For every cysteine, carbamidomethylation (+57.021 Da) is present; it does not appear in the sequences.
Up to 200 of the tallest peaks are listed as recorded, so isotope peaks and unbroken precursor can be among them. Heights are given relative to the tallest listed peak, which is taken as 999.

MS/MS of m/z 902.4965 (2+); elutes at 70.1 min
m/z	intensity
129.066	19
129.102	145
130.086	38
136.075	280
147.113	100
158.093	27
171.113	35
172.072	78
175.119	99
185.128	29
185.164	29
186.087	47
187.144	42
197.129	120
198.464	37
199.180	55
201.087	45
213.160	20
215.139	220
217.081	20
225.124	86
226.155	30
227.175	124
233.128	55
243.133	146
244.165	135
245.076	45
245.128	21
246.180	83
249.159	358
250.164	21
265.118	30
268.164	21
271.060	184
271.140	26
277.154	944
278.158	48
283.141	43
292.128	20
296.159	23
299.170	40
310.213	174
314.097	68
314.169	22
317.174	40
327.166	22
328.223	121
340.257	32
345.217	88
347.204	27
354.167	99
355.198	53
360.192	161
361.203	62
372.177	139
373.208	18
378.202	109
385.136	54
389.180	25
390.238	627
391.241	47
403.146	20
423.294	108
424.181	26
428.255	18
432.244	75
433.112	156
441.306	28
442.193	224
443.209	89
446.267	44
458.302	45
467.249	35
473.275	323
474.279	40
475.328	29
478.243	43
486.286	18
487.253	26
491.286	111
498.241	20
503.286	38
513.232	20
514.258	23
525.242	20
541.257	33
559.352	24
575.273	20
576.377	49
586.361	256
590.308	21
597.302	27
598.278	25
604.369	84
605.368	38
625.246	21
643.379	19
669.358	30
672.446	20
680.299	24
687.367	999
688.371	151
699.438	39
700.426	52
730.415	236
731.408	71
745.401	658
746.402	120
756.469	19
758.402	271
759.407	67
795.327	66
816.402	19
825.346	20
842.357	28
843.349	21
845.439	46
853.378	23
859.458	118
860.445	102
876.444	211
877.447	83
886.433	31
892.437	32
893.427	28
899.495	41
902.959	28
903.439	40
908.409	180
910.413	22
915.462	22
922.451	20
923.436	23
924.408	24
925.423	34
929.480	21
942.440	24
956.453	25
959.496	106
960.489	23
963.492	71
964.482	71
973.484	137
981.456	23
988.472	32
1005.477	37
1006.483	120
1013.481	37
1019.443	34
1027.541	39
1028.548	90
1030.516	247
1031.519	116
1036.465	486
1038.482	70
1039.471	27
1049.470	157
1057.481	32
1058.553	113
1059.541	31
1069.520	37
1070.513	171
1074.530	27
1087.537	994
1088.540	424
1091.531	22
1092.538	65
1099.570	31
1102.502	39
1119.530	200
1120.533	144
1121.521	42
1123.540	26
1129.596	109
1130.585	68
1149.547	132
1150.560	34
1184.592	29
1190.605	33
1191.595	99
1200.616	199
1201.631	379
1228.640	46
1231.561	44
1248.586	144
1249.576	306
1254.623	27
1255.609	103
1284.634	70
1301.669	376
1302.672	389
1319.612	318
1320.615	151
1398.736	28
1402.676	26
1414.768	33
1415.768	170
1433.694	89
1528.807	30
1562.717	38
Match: YLLLTLGGNTAPSAADVK, probability 99%
Cleavages seen: 16 of 17; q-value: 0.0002; Peptide ends: one end was not made by the enzyme; Order not shown by the fragments: Y1-L2
Fragment matches:
129.102 y1-H2O
130.086 y1-NH3
136.075 Imm-Y
147.113 y1
171.113 int LG
172.072 int GN
187.144 int LT-CO
197.129 int LT-H2O
199.180 int LL-CO
215.139 int LT
227.175 int LL
246.180 y2
249.159 a2
250.164 a2 13C
277.154 b2
278.158 b2 13C
310.213 int LLT-H2O
327.166 int APSA
328.223 int LLT
340.257 int LLL
361.203 y3
390.238 b3
391.241 b3 13C
432.244 y4
441.306 int LLLT
442.193 int PSAAD
478.243 y10-H2O(2+)
487.253 y10(2+)
503.286 y5
541.257 int PSAADV
576.377 a5
586.361 b5-H2O
590.308 y6
604.369 b5
605.368 b5 13C
669.358 y7-H2O
687.367 y7
688.371 y7 13C
699.438 b6-H2O
756.469 b7-H2O
758.402 y8
759.407 y8 13C
859.458 y9
973.484 y10
1013.481 y11-NH3
1030.516 y11
1031.519 y11 13C
1069.520 y12-H2O
1070.513 y12-NH3
1087.537 y12
1088.540 y12 13C
1200.616 y13
1284.634 y14-NH3
1301.669 y14
1302.672 y14 13C

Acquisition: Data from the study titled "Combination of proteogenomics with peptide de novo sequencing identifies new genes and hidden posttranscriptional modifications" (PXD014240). Sampled organism(s): Sordaria macrospora. Peptides were generated by digestion with trypsin.